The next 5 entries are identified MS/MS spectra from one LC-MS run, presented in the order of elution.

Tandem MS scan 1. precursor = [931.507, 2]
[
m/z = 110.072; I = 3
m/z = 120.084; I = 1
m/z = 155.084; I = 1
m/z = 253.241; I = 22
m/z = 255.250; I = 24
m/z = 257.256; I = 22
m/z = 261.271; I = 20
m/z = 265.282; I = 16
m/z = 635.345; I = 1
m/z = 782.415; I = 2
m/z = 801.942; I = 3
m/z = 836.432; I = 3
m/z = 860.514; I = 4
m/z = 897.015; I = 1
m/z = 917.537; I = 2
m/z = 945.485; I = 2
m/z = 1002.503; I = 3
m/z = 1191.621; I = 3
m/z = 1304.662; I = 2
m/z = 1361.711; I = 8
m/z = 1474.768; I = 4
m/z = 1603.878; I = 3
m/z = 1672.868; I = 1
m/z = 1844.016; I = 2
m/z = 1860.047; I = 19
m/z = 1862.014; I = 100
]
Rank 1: (tmtpro)-GC(cam)LFYGPPGTGK(tmtpro) (90%)
Mods: a TMTpro tag on the N-terminus, carbamidomethylation on C2 and a TMTpro tag on K12
Matched intensity: 42%
Bonds covered: 4 of 11
Peaks accounted for:
[
m/z = 110.072; I = 3; ann = ?
m/z = 120.084; I = 1; ann = ?
m/z = 155.084; I = 1; ann = ?
m/z = 253.241; I = 22; ann = ?
m/z = 255.250; I = 24; ann = ?
m/z = 257.256; I = 22; ann = ?
m/z = 261.271; I = 20; ann = ?
m/z = 265.282; I = 16; ann = ?
m/z = 635.345; I = 1; ann = b3+
m/z = 782.415; I = 2; ann = b4+
m/z = 801.942; I = 3; ann = ?
m/z = 836.432; I = 3; ann = ?
m/z = 860.514; I = 4; ann = y6+
m/z = 897.015; I = 1; ann = ?
m/z = 917.537; I = 2; ann = y7+
m/z = 945.485; I = 2; ann = b5+
m/z = 1002.503; I = 3; ann = b6+
m/z = 1191.621; I = 3; ann = ?
m/z = 1304.662; I = 2; ann = ?
m/z = 1361.711; I = 8; ann = ?
m/z = 1474.768; I = 4; ann = ?
m/z = 1603.878; I = 3; ann = ?
m/z = 1672.868; I = 1; ann = ?
m/z = 1844.016; I = 2; ann = ?
m/z = 1860.047; I = 19; ann = ?
m/z = 1862.014; I = 100; ann = p+
]

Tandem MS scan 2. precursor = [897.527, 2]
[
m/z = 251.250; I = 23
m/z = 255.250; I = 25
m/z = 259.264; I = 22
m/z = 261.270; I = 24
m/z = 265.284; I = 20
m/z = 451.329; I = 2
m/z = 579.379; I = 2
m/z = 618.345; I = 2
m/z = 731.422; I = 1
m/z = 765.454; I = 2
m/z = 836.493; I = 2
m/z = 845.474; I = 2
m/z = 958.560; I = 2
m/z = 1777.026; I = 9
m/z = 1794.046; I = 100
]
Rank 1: (tmtpro)-NQALNIAWQK(tmtpro) (90%)
Mods: a TMTpro tag on the N-terminus and a TMTpro tag on K10
Matched intensity: 47%
Bonds covered: 5 of 9
Peaks accounted for:
[
m/z = 251.250; I = 23; ann = ?
m/z = 255.250; I = 25; ann = ?
m/z = 259.264; I = 22; ann = ?
m/z = 261.270; I = 24; ann = ?
m/z = 265.284; I = 20; ann = ?
m/z = 451.329; I = 2; ann = ?
m/z = 579.379; I = 2; ann = y2+
m/z = 618.345; I = 2; ann = b3+
m/z = 731.422; I = 1; ann = ?
m/z = 765.454; I = 2; ann = y3+
m/z = 836.493; I = 2; ann = y4+
m/z = 845.474; I = 2; ann = b5+
m/z = 958.560; I = 2; ann = b6+
m/z = 1777.026; I = 9; ann = ?
m/z = 1794.046; I = 100; ann = p+
]

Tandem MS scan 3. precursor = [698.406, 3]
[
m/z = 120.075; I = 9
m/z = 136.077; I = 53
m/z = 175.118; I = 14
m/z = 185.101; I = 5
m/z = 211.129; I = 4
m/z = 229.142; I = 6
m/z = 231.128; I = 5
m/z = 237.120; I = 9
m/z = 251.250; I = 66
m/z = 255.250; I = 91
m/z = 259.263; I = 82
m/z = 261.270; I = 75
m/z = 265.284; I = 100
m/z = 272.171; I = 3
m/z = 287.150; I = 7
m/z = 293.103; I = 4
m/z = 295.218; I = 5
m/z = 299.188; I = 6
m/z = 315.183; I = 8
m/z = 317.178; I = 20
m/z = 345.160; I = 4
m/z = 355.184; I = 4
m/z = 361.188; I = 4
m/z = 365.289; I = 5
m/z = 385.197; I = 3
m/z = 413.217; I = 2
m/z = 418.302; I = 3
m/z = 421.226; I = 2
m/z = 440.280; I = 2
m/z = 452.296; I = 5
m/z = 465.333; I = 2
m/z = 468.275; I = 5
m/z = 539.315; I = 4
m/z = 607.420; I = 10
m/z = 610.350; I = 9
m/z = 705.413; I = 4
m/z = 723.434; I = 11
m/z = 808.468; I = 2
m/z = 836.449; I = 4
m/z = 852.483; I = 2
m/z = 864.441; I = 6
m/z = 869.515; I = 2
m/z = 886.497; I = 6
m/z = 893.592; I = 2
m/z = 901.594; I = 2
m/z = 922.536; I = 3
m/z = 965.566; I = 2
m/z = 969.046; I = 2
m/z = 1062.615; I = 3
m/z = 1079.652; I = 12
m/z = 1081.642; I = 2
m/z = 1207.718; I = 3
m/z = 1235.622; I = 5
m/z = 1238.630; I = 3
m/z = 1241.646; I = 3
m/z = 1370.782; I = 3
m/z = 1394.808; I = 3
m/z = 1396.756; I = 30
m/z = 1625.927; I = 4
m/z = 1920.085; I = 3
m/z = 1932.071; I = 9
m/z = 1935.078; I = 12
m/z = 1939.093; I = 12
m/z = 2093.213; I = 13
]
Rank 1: (tmtpro)-YAALYQPLFDK(tmtpro)R (99%)
Mods: a TMTpro tag on the N-terminus and a TMTpro tag on K11
Matched intensity: 18%
Bonds covered: 9 of 11
Peaks accounted for:
[
m/z = 120.075; I = 9; ann = ?
m/z = 136.077; I = 53; ann = imm Y
m/z = 175.118; I = 14; ann = y1+
m/z = 185.101; I = 5; ann = ?
m/z = 211.129; I = 4; ann = ?
m/z = 229.142; I = 6; ann = ?
m/z = 231.128; I = 5; ann = ?
m/z = 237.120; I = 9; ann = ?
m/z = 251.250; I = 66; ann = ?
m/z = 255.250; I = 91; ann = ?
m/z = 259.263; I = 82; ann = ?
m/z = 261.270; I = 75; ann = ?
m/z = 265.284; I = 100; ann = ?
m/z = 272.171; I = 3; ann = ?
m/z = 287.150; I = 7; ann = ?
m/z = 293.103; I = 4; ann = ?
m/z = 295.218; I = 5; ann = ?
m/z = 299.188; I = 6; ann = ?
m/z = 315.183; I = 8; ann = ?
m/z = 317.178; I = 20; ann = ?
m/z = 345.160; I = 4; ann = ?
m/z = 355.184; I = 4; ann = ?
m/z = 361.188; I = 4; ann = ?
m/z = 365.289; I = 5; ann = ?
m/z = 385.197; I = 3; ann = ?
m/z = 413.217; I = 2; ann = ?
m/z = 418.302; I = 3; ann = ?
m/z = 421.226; I = 2; ann = ?
m/z = 440.280; I = 2; ann = a1+
m/z = 452.296; I = 5; ann = ?
m/z = 465.333; I = 2; ann = ?
m/z = 468.275; I = 5; ann = b1+
m/z = 539.315; I = 4; ann = b2+
m/z = 607.420; I = 10; ann = y2+
m/z = 610.350; I = 9; ann = b3+
m/z = 705.413; I = 4; ann = ?
m/z = 723.434; I = 11; ann = b4+
m/z = 808.468; I = 2; ann = ?
m/z = 836.449; I = 4; ann = ?
m/z = 852.483; I = 2; ann = y4-NH3+
m/z = 864.441; I = 6; ann = ?
m/z = 869.515; I = 2; ann = y4+
m/z = 886.497; I = 6; ann = b5+
m/z = 893.592; I = 2; ann = ?
m/z = 901.594; I = 2; ann = ?
m/z = 922.536; I = 3; ann = ?
m/z = 965.566; I = 2; ann = y5-NH3+
m/z = 969.046; I = 2; ann = ?
m/z = 1062.615; I = 3; ann = y6-NH3+
m/z = 1079.652; I = 12; ann = y6+
m/z = 1081.642; I = 2; ann = ?
m/z = 1207.718; I = 3; ann = y7+
m/z = 1235.622; I = 5; ann = ?
m/z = 1238.630; I = 3; ann = ?
m/z = 1241.646; I = 3; ann = ?
m/z = 1370.782; I = 3; ann = y8+
m/z = 1394.808; I = 3; ann = ?
m/z = 1396.756; I = 30; ann = ?
m/z = 1625.927; I = 4; ann = y11+
m/z = 1920.085; I = 3; ann = ?
m/z = 1932.071; I = 9; ann = ?
m/z = 1935.078; I = 12; ann = ?
m/z = 1939.093; I = 12; ann = ?
m/z = 2093.213; I = 13; ann = ?
]

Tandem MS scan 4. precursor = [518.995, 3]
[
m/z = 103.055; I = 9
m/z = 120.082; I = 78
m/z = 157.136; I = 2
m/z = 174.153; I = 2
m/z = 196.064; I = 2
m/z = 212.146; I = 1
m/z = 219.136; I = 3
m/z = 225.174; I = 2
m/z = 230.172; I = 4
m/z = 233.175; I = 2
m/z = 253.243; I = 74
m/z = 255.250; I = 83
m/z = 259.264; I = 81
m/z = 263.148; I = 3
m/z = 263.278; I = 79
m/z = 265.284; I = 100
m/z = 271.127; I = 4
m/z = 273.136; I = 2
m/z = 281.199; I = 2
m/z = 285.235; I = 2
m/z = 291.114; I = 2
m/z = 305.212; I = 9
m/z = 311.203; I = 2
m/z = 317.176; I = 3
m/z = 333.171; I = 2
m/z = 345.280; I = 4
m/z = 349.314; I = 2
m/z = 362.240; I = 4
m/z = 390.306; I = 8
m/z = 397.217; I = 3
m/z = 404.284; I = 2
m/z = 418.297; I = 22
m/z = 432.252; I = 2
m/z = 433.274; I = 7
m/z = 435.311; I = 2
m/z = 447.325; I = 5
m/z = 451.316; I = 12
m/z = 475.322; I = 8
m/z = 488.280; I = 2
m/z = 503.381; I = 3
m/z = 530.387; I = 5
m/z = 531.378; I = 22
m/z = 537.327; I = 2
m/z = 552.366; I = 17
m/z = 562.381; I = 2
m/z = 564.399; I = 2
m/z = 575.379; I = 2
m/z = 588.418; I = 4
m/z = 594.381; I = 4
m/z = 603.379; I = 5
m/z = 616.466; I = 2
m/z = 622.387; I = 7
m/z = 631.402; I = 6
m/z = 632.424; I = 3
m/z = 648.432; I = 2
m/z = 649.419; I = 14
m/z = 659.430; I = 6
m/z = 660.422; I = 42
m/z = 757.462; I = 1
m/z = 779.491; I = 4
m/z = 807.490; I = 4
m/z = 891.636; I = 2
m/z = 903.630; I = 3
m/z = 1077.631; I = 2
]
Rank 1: (tmtpro)-IIEFVPTK(tmtpro) (99%)
Mods: a TMTpro tag on the N-terminus and a TMTpro tag on K8
Matched intensity: 30%
Bonds covered: 7 of 7
Peaks accounted for:
[
m/z = 103.055; I = 9; ann = ?
m/z = 120.082; I = 78; ann = imm F
m/z = 157.136; I = 2; ann = ?
m/z = 174.153; I = 2; ann = ?
m/z = 196.064; I = 2; ann = ?
m/z = 212.146; I = 1; ann = ?
m/z = 219.136; I = 3; ann = ?
m/z = 225.174; I = 2; ann = ?
m/z = 230.172; I = 4; ann = ?
m/z = 233.175; I = 2; ann = ?
m/z = 253.243; I = 74; ann = ?
m/z = 255.250; I = 83; ann = ?
m/z = 259.264; I = 81; ann = ?
m/z = 263.148; I = 3; ann = ?
m/z = 263.278; I = 79; ann = ?
m/z = 265.284; I = 100; ann = ?
m/z = 271.127; I = 4; ann = ?
m/z = 273.136; I = 2; ann = ?
m/z = 281.199; I = 2; ann = ?
m/z = 285.235; I = 2; ann = ?
m/z = 291.114; I = 2; ann = ?
m/z = 305.212; I = 9; ann = tag ion
m/z = 311.203; I = 2; ann = ?
m/z = 317.176; I = 3; ann = ?
m/z = 333.171; I = 2; ann = ?
m/z = 345.280; I = 4; ann = ?
m/z = 349.314; I = 2; ann = ?
m/z = 362.240; I = 4; ann = ?
m/z = 390.306; I = 8; ann = a1+
m/z = 397.217; I = 3; ann = ?
m/z = 404.284; I = 2; ann = ?
m/z = 418.297; I = 22; ann = b1+
m/z = 432.252; I = 2; ann = ?
m/z = 433.274; I = 7; ann = ?
m/z = 435.311; I = 2; ann = ?
m/z = 447.325; I = 5; ann = ?
m/z = 451.316; I = 12; ann = y1+
m/z = 475.322; I = 8; ann = ?
m/z = 488.280; I = 2; ann = ?
m/z = 503.381; I = 3; ann = a2+
m/z = 530.387; I = 5; ann = ?
m/z = 531.378; I = 22; ann = b2+
m/z = 537.327; I = 2; ann = ?
m/z = 552.366; I = 17; ann = y2+
m/z = 562.381; I = 2; ann = ?
m/z = 564.399; I = 2; ann = ?
m/z = 575.379; I = 2; ann = ?
m/z = 588.418; I = 4; ann = ?
m/z = 594.381; I = 4; ann = ?
m/z = 603.379; I = 5; ann = ?
m/z = 616.466; I = 2; ann = ?
m/z = 622.387; I = 7; ann = ?
m/z = 631.402; I = 6; ann = y3-H2O+
m/z = 632.424; I = 3; ann = a3+
m/z = 648.432; I = 2; ann = ?
m/z = 649.419; I = 14; ann = y3+
m/z = 659.430; I = 6; ann = ?
m/z = 660.422; I = 42; ann = b3+
m/z = 757.462; I = 1; ann = ?
m/z = 779.491; I = 4; ann = a4+
m/z = 807.490; I = 4; ann = b4+
m/z = 891.636; I = 2; ann = ?
m/z = 903.630; I = 3; ann = ?
m/z = 1077.631; I = 2; ann = ?
]

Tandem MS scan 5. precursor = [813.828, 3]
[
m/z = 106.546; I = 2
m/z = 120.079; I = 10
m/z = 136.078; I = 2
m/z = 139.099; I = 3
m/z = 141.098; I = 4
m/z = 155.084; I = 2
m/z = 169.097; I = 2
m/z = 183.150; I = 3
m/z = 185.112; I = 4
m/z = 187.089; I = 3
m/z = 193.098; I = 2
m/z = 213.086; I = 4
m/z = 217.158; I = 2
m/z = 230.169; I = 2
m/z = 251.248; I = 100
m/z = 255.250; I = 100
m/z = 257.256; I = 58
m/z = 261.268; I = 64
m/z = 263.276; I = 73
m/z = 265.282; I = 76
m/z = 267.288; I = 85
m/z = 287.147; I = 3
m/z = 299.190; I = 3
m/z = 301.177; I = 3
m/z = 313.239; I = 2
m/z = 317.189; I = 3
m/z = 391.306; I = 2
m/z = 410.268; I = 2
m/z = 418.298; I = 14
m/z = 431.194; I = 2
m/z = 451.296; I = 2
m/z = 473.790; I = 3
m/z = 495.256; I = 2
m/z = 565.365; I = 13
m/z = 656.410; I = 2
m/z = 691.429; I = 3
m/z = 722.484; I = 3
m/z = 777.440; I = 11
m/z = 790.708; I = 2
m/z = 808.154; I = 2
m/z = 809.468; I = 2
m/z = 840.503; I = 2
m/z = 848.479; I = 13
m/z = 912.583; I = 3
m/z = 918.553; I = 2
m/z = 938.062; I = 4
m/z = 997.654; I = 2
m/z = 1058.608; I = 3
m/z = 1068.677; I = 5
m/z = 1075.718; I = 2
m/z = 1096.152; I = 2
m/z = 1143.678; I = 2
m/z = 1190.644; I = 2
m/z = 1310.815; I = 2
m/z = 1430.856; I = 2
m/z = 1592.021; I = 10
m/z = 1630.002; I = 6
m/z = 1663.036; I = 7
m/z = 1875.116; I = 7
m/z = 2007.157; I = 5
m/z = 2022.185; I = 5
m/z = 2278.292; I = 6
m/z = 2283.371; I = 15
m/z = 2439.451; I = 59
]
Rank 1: (tmtpro)-LFPDAPLALEANK(tmtpro)K(tmtpro) (90%)
Mods: a TMTpro tag on the N-terminus, a TMTpro tag on K13 and a TMTpro tag on K14
Matched intensity: 11%
Bonds covered: 7 of 13
Peaks accounted for:
[
m/z = 106.546; I = 2; ann = ?
m/z = 120.079; I = 10; ann = imm F
m/z = 136.078; I = 2; ann = ?
m/z = 139.099; I = 3; ann = ?
m/z = 141.098; I = 4; ann = ?
m/z = 155.084; I = 2; ann = ?
m/z = 169.097; I = 2; ann = ?
m/z = 183.150; I = 3; ann = ?
m/z = 185.112; I = 4; ann = ?
m/z = 187.089; I = 3; ann = ?
m/z = 193.098; I = 2; ann = ?
m/z = 213.086; I = 4; ann = ?
m/z = 217.158; I = 2; ann = ?
m/z = 230.169; I = 2; ann = ?
m/z = 251.248; I = 100; ann = ?
m/z = 255.250; I = 100; ann = ?
m/z = 257.256; I = 58; ann = ?
m/z = 261.268; I = 64; ann = ?
m/z = 263.276; I = 73; ann = ?
m/z = 265.282; I = 76; ann = ?
m/z = 267.288; I = 85; ann = ?
m/z = 287.147; I = 3; ann = ?
m/z = 299.190; I = 3; ann = ?
m/z = 301.177; I = 3; ann = ?
m/z = 313.239; I = 2; ann = ?
m/z = 317.189; I = 3; ann = ?
m/z = 391.306; I = 2; ann = ?
m/z = 410.268; I = 2; ann = ?
m/z = 418.298; I = 14; ann = b1+
m/z = 431.194; I = 2; ann = ?
m/z = 451.296; I = 2; ann = ?
m/z = 473.790; I = 3; ann = ?
m/z = 495.256; I = 2; ann = ?
m/z = 565.365; I = 13; ann = b2+
m/z = 656.410; I = 2; ann = ?
m/z = 691.429; I = 3; ann = y7++
m/z = 722.484; I = 3; ann = ?
m/z = 777.440; I = 11; ann = b4+
m/z = 790.708; I = 2; ann = ?
m/z = 808.154; I = 2; ann = p-NH3+++
m/z = 809.468; I = 2; ann = ?
m/z = 840.503; I = 2; ann = ?
m/z = 848.479; I = 13; ann = b5+
m/z = 912.583; I = 3; ann = ?
m/z = 918.553; I = 2; ann = ?
m/z = 938.062; I = 4; ann = y12++
m/z = 997.654; I = 2; ann = y3+
m/z = 1058.608; I = 3; ann = b7+
m/z = 1068.677; I = 5; ann = ?
m/z = 1075.718; I = 2; ann = ?
m/z = 1096.152; I = 2; ann = ?
m/z = 1143.678; I = 2; ann = ?
m/z = 1190.644; I = 2; ann = ?
m/z = 1310.815; I = 2; ann = y6+
m/z = 1430.856; I = 2; ann = ?
m/z = 1592.021; I = 10; ann = ?
m/z = 1630.002; I = 6; ann = ?
m/z = 1663.036; I = 7; ann = y10+
m/z = 1875.116; I = 7; ann = y12+
m/z = 2007.157; I = 5; ann = ?
m/z = 2022.185; I = 5; ann = y13+
m/z = 2278.292; I = 6; ann = ?
m/z = 2283.371; I = 15; ann = ?
m/z = 2439.451; I = 59; ann = ?
]

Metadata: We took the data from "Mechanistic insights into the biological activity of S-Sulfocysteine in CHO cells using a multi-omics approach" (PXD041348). Organism: Cricetulus griseus. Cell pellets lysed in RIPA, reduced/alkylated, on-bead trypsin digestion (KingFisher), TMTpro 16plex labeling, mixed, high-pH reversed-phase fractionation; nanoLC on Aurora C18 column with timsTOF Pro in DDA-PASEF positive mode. Conditions of this sample: run type: fraction series; strain: CHO-K1 GS; material: cells; extract: tryptic peptides, high pH reversed-phase fraction; fraction: fraction 4. Digestion was done with trypsin. Recorded on timsTOF Pro.